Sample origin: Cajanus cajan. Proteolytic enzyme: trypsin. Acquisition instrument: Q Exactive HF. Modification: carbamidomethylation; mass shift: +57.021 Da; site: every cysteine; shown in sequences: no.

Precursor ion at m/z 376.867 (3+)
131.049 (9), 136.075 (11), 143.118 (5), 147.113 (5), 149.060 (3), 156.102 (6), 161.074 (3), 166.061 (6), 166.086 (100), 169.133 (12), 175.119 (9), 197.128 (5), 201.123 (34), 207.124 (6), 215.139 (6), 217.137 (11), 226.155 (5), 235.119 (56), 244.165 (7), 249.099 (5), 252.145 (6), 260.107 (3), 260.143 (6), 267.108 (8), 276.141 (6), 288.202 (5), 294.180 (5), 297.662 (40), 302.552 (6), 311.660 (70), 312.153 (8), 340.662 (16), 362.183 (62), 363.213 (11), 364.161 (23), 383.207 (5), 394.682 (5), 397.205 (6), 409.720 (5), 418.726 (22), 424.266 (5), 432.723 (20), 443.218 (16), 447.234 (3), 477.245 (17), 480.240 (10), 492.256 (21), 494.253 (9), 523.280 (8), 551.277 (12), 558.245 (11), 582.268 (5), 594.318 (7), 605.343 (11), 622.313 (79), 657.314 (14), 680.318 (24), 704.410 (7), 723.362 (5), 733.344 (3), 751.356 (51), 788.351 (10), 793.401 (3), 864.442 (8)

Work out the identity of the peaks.
y1 166.086, b3 260.107, b6++ 311.660, internal KPH 363.213, internal PHE 364.161, b8++ 432.723, internal PHEL 477.245, y8-NH3++ 492.256, internal MKPH 494.253, a6 594.318, b6 622.313, a7 723.362, b7-H2O 733.344, b7 751.356, b8 864.442

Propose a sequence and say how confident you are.
AGMKPHELVF (confidence 98%)
Probable co-eluting peptide: DIIMVDHMR (3+, m/z 377.19): y1 175.119, y3 443.218, y4 558.245, y5 657.314, y6 788.351